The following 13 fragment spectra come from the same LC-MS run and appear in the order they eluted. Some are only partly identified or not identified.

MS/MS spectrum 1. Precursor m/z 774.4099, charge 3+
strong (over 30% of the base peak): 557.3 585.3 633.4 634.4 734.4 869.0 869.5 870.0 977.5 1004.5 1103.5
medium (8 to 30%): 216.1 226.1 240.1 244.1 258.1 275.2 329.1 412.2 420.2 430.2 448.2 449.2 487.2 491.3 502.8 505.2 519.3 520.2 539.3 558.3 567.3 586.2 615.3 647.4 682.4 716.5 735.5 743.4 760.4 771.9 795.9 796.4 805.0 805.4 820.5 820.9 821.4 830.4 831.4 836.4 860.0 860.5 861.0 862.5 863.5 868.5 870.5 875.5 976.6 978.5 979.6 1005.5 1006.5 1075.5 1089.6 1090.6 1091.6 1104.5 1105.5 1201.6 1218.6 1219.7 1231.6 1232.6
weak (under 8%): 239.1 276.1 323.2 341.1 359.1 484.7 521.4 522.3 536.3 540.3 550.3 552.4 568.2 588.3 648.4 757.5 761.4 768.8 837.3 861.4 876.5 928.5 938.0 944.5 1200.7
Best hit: SSTATHPPGPAVQLN(deam)KTPSSSKK
Probability correct: 0.85
Not ruled out: SSTATHPPGPAVQ(deam)LNKTPSSSKK - 0.05
The site of the modification is ambiguous.
Share of listed intensity explained: 57%
Species: Homo sapiens
Marked peaks under the best match: b3-H2O or y2-NH3 258.1, y2 275.2, b4-H2O 329.1, a5 420.2, b5-H2O 430.2, b5 448.2, y4 449.2, b11^2 502.8, y5-NH3 519.3, y5 536.3, b12^2 552.4, a6 557.3, b6-H2O 567.3, b6-H2O 13C 568.2, b6 585.3, b6 13C 586.2, y6 633.4, y6 13C 634.4, b7 682.4, y7 734.4, y7 13C 735.5, y14^2 743.4, y15^2 771.9, y16^2 820.5, b9 836.4, b9 13C 837.3, y8 862.5, y8 13C 863.5, y17^2 869.5, y18^2 938.0, y9 977.5, y9 13C 978.5, b11 1004.5, b11 13C 1005.5, y10 1090.6, y10 13C 1091.6, b12 1103.5, b12 13C 1104.5, y11-H2O 1200.7, y11-NH3 1201.6, y11 1218.6, y11 13C 1219.7, b13 1231.6, b13 13C 1232.6

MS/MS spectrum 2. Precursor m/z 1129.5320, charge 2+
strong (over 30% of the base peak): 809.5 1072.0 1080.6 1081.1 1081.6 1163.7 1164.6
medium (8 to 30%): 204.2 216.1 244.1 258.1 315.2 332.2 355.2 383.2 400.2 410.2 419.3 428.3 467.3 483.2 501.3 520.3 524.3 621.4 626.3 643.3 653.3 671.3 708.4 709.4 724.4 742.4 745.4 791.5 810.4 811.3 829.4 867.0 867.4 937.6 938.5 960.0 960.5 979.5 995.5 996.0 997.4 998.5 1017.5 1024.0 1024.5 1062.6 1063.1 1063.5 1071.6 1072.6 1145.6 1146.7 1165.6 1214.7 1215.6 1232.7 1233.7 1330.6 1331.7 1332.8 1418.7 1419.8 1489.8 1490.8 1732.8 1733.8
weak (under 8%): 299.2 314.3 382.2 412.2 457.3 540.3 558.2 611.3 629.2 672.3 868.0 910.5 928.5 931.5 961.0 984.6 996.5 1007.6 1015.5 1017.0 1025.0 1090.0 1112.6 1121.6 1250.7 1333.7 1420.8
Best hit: LGAGEGGEASVS(ph)PEKTSTTSKGK
Probability correct: 0.98
Not ruled out: none
Share of listed intensity explained: 58%
Species: Homo sapiens
Marked peaks: y2 204.2, b4 299.2, y3-H2O 314.3, y3 332.2, a5 400.2, b5-H2O 410.2, y4 419.3, b5 428.3, a6 457.3, b6-H2O 467.3, y5 520.3, b7-H2O 524.3, y6 621.4, a8 643.3, b8-H2O 653.3, b8 671.3, b8 13C 672.3, y7 708.4, y7 13C 709.4, b9-H2O 724.4, b9 742.4, y15-H3PO4^2 745.4, y8-H2O 791.5, y8 809.5, y8 13C 810.4, b10 829.4, y18-H3PO4^2 867.0, b11-H2O 910.5, b11 928.5, y19-H3PO4^2 931.5, y9 937.6, y9 13C 938.5, y20-H3PO4^2 960.0, y21-H3PO4^2 995.5, b12-H3PO4 997.4, b12-H3PO4 13C 998.5, b22-H3PO4^2 1007.6, y22-H3PO4^2 1024.0, precursor-H3PO4^2 1080.6, y11-H2O 1145.6, y11-H2O 13C 1146.7, y11 1163.7, y11 13C 1164.6, y12-H3PO4 1232.7, y12-H3PO4 13C 1233.7, y12 1330.6, y13-H3PO4 1331.7, y13-H3PO4 13C 1332.8, y14-H3PO4 1418.7, y14-H3PO4 13C 1419.8, y15-H3PO4 1489.8, y15-H3PO4 13C 1490.8, y18-H3PO4 1732.8, y18-H3PO4 13C 1733.8

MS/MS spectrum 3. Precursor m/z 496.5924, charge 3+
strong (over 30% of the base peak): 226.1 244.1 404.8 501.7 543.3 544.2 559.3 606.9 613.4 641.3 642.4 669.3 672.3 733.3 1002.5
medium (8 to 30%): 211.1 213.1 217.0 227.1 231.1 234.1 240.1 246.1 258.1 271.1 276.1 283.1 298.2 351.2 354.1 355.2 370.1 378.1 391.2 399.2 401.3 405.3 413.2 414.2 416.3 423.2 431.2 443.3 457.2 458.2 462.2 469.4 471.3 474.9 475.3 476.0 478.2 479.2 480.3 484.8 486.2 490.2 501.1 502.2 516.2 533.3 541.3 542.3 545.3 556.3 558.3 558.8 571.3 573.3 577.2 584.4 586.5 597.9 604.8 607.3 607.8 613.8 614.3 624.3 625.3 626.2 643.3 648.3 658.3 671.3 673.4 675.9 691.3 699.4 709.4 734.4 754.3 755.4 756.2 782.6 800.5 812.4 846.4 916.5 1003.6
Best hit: M(ox)N(deam)GRTVGIVGNQPK
Probability correct: 0.90
Not ruled out: M(ox)NGR(cit)TVGIVGNQPK - 0.05
The site of the modification is ambiguous.
Share of listed intensity explained: 34%
Species: Homo sapiens
Marked peaks under the best match: y2-H2O 226.1, y2 244.1, y4 486.2, b10^2 501.7, y5 543.3, y5 13C 544.2, b11^2 558.8, b5 577.2, y12^2 613.4, y6-H2O 624.3, y6-NH3 625.3, y6 642.4, y6 13C 643.3, b6-H2O 658.3, b13^2 or y13^2 671.3, b7 733.3, b7 13C 734.4, y8 812.4, b8 846.4, b10 1002.5, b10 13C 1003.6

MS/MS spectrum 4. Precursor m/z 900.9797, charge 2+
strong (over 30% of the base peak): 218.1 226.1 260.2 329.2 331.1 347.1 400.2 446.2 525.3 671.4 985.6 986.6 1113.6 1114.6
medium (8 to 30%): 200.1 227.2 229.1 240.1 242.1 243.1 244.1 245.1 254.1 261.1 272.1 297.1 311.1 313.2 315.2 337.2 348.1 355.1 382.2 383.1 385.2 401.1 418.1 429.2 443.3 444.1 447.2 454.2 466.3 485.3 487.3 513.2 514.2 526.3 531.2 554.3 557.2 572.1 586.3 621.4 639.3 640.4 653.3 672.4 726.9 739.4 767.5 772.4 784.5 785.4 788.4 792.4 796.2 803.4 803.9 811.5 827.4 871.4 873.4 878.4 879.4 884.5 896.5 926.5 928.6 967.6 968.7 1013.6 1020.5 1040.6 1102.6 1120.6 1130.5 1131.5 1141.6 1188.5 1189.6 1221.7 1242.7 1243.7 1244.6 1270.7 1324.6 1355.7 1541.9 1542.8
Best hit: MQASIEK(fo)GGSLPKVEAK
Probability correct: 0.85
Not ruled out: none
Share of listed intensity explained: 45%
Species: Homo sapiens
Marked peaks: y2-H2O 200.1, y2 218.1, b2-H2O 242.1, b2-NH3 243.1, b2 260.2, b3-H2O 313.2, y3-H2O 329.2, b3 331.1, y3 347.1, b4-H2O 400.2, b4 418.1, y4-NH3 429.2, y4 446.2, y4 13C 447.2, b5-H2O 513.2, b5 531.2, y6 671.4, y6 13C 672.4, y7-NH3 767.5, y7 784.5, a7 788.4, y8 871.4, b8 873.4, y9 928.6, y10 985.6, y10 13C 986.6, a11 1102.6, b11 1130.5, b11 13C 1131.5, y11 1141.6, y12 1270.7, b13 1355.7, y15 1541.9, y15 13C 1542.8

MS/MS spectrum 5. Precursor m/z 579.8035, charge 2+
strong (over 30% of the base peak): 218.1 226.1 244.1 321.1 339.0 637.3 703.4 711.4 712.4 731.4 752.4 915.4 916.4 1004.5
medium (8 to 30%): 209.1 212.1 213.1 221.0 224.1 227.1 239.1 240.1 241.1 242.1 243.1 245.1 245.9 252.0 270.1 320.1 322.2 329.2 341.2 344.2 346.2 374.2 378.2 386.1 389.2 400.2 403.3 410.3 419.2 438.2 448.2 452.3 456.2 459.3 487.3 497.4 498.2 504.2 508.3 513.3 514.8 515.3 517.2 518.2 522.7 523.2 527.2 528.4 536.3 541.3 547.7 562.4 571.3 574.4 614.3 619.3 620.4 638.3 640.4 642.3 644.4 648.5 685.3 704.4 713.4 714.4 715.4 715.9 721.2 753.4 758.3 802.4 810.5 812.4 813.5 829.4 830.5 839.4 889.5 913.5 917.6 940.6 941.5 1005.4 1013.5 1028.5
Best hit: GPSS(fo)VEDIKAK
Probability correct: 0.55
Not ruled out: GPS(fo)SVEDIKAK - 0.30
The site of the modification is ambiguous.
Species: Homo sapiens
Marked peaks under the best match: y2 218.1, b3-H2O 224.1, b3 242.1, y3-NH3 or a4 329.2, b4-H2O 339.0, y3 346.2, b5-H2O 438.2, b5 456.2, y4 459.3, y5 574.4, y6 703.4, y6 13C 704.4, y7 802.4, y9 1004.5, y9 13C 1005.4

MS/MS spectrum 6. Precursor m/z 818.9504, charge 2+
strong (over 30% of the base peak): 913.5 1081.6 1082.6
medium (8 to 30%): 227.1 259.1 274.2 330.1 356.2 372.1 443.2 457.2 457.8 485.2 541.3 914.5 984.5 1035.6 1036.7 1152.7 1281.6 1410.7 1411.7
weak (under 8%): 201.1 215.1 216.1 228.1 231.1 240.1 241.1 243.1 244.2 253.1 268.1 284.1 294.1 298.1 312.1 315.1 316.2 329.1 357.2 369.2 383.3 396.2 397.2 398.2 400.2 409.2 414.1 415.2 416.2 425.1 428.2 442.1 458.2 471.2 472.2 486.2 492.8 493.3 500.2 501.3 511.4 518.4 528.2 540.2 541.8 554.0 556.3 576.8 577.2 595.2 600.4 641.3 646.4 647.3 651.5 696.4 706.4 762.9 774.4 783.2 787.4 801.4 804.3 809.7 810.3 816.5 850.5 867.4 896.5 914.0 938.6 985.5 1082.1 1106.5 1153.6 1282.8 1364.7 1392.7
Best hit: IIEEAPAPGIKS(fo)EVR
Probability correct: 0.85
Not ruled out: none
Share of listed intensity explained: 50%
Species: Homo sapiens
Marked peaks: b2 227.1, y2 274.2, b3 356.2, b3 13C 357.2, a4 or y8^2 457.2, b4 485.2, b4 13C 486.2, y9^2 492.8, y4-H2O 500.2, y4 518.4, a5 528.2, y10^2 541.3, b5 556.3, y11^2 576.8, y5 646.4, a7 696.4, y7 816.5, y8-NH3 896.5, y8 913.5, y9 984.5, y9 13C 985.5, y10 1081.6, y11 1152.7, y11 13C 1153.6, y12 1281.6, y12 13C 1282.8, y13-H2O 1392.7, y13 1410.7, y13 13C 1411.7

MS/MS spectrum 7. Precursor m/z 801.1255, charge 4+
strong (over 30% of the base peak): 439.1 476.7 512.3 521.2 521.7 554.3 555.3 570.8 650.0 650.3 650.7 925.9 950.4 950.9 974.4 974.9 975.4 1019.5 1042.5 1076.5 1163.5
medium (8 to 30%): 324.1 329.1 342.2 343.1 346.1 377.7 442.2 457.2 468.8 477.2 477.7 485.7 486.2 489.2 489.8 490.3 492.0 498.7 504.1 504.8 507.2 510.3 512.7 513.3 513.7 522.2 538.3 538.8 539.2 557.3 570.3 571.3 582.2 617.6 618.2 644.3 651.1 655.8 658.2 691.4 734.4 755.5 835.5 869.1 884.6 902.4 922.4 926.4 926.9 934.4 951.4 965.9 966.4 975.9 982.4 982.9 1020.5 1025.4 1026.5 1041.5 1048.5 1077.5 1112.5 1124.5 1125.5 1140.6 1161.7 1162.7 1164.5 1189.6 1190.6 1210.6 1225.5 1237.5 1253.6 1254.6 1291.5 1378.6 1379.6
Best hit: AHREM(ox)LESAVLPPEDMSQSGPSGSHPQGPR as its M+1 isotope
Probability correct: 0.85
Not ruled out: none
Share of listed intensity explained: 41%
Species: Homo sapiens
Marked peaks: y3 329.1, b6^2 377.7, y4-H2O 439.1, b7^2 442.2, y4 457.2, b4-NH3 477.2, b8^2 485.7, b9^2 521.2, y11^2 538.8, y5 554.3, y5 13C 555.3, b10^2 570.8, y19^3 650.0, y6 691.4, y15^2 755.5, y8 835.5, y9 922.4, y18^2 925.9, y19^2 974.9, y10 1019.5, y10 13C 1020.5, b9 1041.5, y11 1076.5, y11 13C 1077.5, a10 1112.5, b10 1140.6, y12 1163.5, y12 13C 1164.5, b11 1253.6, b11 13C 1254.6, y13 1291.5, y14 1378.6, y14 13C 1379.6

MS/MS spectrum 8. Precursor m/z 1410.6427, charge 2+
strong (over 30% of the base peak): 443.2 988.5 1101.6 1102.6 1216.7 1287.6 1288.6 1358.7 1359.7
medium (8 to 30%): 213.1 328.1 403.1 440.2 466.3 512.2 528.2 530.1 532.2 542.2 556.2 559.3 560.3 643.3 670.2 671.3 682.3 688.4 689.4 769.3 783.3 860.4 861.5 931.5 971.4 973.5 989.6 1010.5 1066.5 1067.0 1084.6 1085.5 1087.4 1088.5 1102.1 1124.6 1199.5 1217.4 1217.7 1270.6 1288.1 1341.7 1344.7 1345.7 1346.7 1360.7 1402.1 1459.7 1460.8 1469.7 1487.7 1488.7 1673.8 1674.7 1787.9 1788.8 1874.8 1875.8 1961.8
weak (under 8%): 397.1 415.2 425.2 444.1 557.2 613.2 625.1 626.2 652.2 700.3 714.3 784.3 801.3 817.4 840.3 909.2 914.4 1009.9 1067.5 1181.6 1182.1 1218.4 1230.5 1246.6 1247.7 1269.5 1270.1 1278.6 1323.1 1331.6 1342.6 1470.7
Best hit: SASPDDDLGSSNWEAADLGNEERKQK as its M+1 isotope
Probability correct: 0.85
Not ruled out: SASPDDDLGSSN(deam)WEAADLGNEERKQK - 0.15
Either deamidation, or the instrument picked a heavier isotope.
Share of listed intensity explained: 52%
Species: Homo sapiens
Marked peaks under the best match: y3 403.1, b5-H2O 440.2, b6-NH3 556.2, y4 559.3, y4 13C 560.3, b7-H2O 670.2, y5 688.4, b8-H2O 783.3, b8 801.3, y6 817.4, b9-H2O 840.3, y7-NH3 914.4, y7 931.5, y8-NH3 971.4, y8 988.5, y8 13C 989.6, y18^2 1010.5, y19^2 1066.5, y9-NH3 1084.6, y9-NH3 13C 1085.5, y9 1101.6, y21^2 1181.6, y10-NH3 1199.5, y10 1216.7, y11-NH3 1270.6, y23-H2O^2 1278.6, y11 1287.6, y23^2 1288.1, y12-NH3 1341.7, y12-NH3 13C 1342.6, y12 1358.7, y12 13C 1359.7, y13-H2O 1469.7, y13 1487.7, y13 13C 1488.7, y14 1673.8, y14 13C 1674.7, y15 1787.9, y15 13C 1788.8, y16 1874.8, y16 13C 1875.8, y17 1961.8

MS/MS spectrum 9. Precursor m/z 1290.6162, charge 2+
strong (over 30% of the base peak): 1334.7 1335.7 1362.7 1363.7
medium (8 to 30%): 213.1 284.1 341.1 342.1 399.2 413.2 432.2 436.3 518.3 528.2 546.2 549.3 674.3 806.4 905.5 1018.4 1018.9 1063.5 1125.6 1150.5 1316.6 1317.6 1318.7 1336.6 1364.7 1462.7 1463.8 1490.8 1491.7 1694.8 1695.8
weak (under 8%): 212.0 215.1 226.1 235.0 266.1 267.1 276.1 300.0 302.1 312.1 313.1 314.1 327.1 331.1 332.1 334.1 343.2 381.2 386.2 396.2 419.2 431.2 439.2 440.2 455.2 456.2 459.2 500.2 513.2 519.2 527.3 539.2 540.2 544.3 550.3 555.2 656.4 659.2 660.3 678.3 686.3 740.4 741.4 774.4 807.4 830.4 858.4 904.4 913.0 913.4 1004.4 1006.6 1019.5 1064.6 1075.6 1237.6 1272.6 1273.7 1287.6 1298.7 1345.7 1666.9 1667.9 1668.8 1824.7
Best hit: ITSENPDEGFK(fo)PSSGTVQELNFR
Probability correct: 0.85
Not ruled out: none
Share of listed intensity explained: 36%
Marked peaks: b2 215.1, b3-H2O 284.1, b3 302.1, b4-H2O 413.2, y3-NH3 419.2, b4 431.2, y3 436.3, b5-H2O 527.3, b5-NH3 528.2, y4 549.3, y4 13C 550.3, y5 678.3, b7-NH3 740.4, y6 806.4, y6 13C 807.4, a8 858.4, y7 905.5, y8 1006.6, y18^2 1018.9, y9 1063.5, y9 13C 1064.6, y19^2 1075.6, y10 1150.5, y11 1237.6, y12-H2O 1316.6, y12 1334.7, y12 13C 1335.7, y13 1490.8, y13 13C 1491.7, y15 1694.8, y15 13C 1695.8

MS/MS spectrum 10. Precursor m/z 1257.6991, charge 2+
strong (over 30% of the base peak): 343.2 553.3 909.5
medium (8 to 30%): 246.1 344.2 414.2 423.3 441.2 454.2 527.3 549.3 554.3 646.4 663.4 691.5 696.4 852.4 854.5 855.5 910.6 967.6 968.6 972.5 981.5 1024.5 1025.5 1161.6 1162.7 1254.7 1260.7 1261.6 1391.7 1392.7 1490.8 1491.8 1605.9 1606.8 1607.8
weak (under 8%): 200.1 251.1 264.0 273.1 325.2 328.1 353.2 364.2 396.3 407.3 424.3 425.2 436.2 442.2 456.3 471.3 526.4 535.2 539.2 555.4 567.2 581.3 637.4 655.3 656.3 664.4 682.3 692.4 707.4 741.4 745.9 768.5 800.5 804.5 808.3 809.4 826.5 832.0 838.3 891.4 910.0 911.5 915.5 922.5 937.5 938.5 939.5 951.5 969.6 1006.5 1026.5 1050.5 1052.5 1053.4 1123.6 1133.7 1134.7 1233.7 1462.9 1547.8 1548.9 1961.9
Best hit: AQKLLHYLGHVMVN(deam)GPTTPIPVK
Probability correct: 0.99
Not ruled out: none
Share of listed intensity explained: 61%
Species: Homo sapiens
Marked peaks: b2 200.1, y2 246.1, y3-H2O 325.2, b3 328.1, y3 343.2, b4-H2O 423.3, b4 441.2, b4 13C 442.2, y4 456.3, a5 526.4, y5-H2O 535.2, y5 553.3, b5 554.3, b5 13C 555.4, y6-NH3 637.4, a6 663.4, b6 691.5, b6 13C 692.4, b12^2 696.4, a7 826.5, y8 852.4, b7 854.5, b7 13C 855.5, y9-H2O 891.4, y9 909.5, b8 967.6, b8 13C 968.6, b18^2 or y18^2 981.5, y10 or b9 1024.5, y11 1123.6, a10 1133.7, b10 1161.6, b10 13C 1162.7, y12 1254.7, b11 1260.7, b12 1391.7, b12 13C 1392.7, a13 1462.9, b13 or y14 1490.8, y15 1547.8, y15 13C 1548.9, b14 1605.9, b14 13C 1606.8, b18 1961.9

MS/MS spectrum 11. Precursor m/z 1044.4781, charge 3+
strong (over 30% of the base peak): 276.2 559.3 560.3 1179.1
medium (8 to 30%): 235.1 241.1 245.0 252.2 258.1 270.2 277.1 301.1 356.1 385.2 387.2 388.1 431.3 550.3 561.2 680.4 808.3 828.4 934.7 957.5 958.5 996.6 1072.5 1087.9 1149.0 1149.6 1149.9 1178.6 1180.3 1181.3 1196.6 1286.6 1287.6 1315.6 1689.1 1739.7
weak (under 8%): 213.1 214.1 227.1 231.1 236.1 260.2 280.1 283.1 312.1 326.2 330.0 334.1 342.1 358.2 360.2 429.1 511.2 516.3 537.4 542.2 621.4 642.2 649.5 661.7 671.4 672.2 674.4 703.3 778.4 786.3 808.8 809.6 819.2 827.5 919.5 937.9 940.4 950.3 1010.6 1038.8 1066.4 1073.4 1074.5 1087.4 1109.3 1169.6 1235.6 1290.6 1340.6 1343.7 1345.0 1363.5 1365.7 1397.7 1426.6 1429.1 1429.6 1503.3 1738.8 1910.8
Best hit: no reliable match

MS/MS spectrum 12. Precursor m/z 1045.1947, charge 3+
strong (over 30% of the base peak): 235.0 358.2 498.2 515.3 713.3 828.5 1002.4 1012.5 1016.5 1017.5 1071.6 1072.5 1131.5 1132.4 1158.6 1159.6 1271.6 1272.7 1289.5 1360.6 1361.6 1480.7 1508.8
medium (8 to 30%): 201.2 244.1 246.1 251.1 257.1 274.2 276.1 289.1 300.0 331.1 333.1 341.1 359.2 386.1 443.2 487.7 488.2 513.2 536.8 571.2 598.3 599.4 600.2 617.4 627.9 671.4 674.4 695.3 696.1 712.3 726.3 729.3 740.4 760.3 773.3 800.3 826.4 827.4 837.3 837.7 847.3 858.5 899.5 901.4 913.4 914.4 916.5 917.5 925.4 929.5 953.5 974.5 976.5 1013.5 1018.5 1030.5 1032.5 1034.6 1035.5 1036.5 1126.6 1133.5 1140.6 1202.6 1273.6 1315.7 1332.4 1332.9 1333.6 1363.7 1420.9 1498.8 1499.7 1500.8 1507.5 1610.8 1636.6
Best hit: SGEGMGIRLDN(deam)ASAFQGAVISPHYDSLLVK
Probability correct: 0.98
Not ruled out: none
Share of listed intensity explained: 36%
Species: Homo sapiens
Marked peaks: a3 or y2 246.1, b3 274.2, b4 331.1, y8^2 487.7, y6 674.4, y7 837.3, b9 901.4, y8 974.5, y19^2 1002.4, b10 1016.5, b10 13C 1017.5, b21^2 1032.5, y9 1071.6, y9 13C 1072.5, b11 1131.5, b11 13C 1132.4, y10 1158.6, b12 1202.6, y11 1271.6, y11 13C 1272.7, b13 1289.5, b14 1360.6, b14 13C 1361.6, y14 1498.8, y14 13C 1499.7

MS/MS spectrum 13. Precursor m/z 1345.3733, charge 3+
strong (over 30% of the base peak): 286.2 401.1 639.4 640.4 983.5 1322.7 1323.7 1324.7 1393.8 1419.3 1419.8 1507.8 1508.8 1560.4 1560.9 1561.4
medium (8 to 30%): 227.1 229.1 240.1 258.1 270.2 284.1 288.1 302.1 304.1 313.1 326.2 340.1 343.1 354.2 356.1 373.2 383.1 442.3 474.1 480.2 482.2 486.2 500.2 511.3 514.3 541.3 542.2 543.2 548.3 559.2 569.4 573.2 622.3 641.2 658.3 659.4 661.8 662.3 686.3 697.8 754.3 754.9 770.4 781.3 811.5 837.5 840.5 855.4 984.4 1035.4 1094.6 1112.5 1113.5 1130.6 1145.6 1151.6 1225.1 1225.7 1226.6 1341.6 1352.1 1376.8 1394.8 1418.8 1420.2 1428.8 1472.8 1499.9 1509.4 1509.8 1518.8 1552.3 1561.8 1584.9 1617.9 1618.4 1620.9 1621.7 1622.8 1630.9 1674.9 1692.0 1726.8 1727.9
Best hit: VWDDGIIDPADTRLVLGLSFSAALN(deam)APIEKTDFGIFR
Probability correct: 0.65
Not ruled out: VWDDGIIDPADTRLVLGLSFSAALNAPIEKTDFGIFR as its M+1 isotope - 0.20
Species: Homo sapiens
Marked peaks under the best match: a2 258.1, b2 286.2, a3 373.2, b3 401.1, b5 573.2, y5 639.4, y5 13C 640.4, a6 658.3, y11^2 661.8, b6 686.3, y6 754.3, y13^2 754.9, y14^2 811.5, y7 855.4, y8 983.5, y8 13C 984.4, y9-H2O or b31^3 1094.6, y9 1112.5, y9 13C 1113.5, y10 1225.7, y11 1322.7, y11 13C 1323.7, y12-NH3 1376.8, y12 1393.8, y12 13C 1394.8, y26^2 1419.3, y13 1508.8, y29^2 1560.9, y30^2 1618.4, y31^2 or y15-H2O 1674.9

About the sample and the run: Biological source: Homo sapiens. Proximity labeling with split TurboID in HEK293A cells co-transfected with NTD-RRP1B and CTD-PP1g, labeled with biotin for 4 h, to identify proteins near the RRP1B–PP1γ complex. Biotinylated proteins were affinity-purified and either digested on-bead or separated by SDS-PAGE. Streptavidin-agarose affinity purification of biotinylated proteins from one 15 cm dish; on-bead tryptic digestion; LC-MS/MS on LTQ Orbitrap with 45 or 60 min gradients; MaxQuant analysis. Experimental condition: strain: HEK293A; material: cells; genotype: co-transfected NTD-RRP1B and CTD-PP1g split TurboID; treatment: biotin labeling; time: 4 h biotin labeling; extract: streptavidin affinity purification, on-bead digestion. Enzyme used for proteolysis: trypsin. For these measurements the instrument was LTQ Orbitrap and fragmentation was done by HCD. Low-resolution MS/MS; allow 0.5 m/z on fragment masses.